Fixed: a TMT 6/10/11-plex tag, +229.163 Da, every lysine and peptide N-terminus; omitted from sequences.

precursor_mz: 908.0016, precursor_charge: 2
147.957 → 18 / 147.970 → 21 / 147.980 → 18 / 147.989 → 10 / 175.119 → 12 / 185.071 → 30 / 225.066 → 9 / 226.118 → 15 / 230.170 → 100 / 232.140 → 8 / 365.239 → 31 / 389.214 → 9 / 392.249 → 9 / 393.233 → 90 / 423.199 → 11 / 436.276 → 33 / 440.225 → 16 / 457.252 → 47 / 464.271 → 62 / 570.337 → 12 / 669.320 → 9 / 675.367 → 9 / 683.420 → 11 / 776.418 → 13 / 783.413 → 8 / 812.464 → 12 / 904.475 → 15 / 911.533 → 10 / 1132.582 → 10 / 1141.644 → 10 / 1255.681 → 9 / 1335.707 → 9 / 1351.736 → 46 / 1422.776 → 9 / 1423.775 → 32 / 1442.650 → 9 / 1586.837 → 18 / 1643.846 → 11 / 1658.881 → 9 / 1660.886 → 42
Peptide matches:
1) YAPNTQVEILPQGR, 0.99
Modified residues: only the fixed ones
Calculated monoisotopic mass: 1813.9889 Da
Share of listed intensity explained: 66%
Bonds covered: 11 of 13
Ion assignments: 175.12 = y1, 226.12 = int PQ, 230.17 = cleaved tag, 232.14 = y2, 365.24 = a1, 393.23 = b1, 436.28 = a2, 440.23 = y4-NH3, 457.25 = y4, 464.27 = b2, 570.34 = y5, 669.32 = int PNTQVE, 675.37 = b4, 683.42 = y6, 776.42 = b5, 812.46 = y7, 904.48 = b6, 911.53 = y8, 1132.58 = b8, 1351.74 = y12, 1422.78 = y13

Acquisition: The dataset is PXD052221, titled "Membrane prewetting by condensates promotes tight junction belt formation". The material is from Canis lupus familiaris. Recorded for this sample: strain: MDCK-II. Cleavage enzyme: trypsin. Which instrument? Orbitrap Fusion Lumos.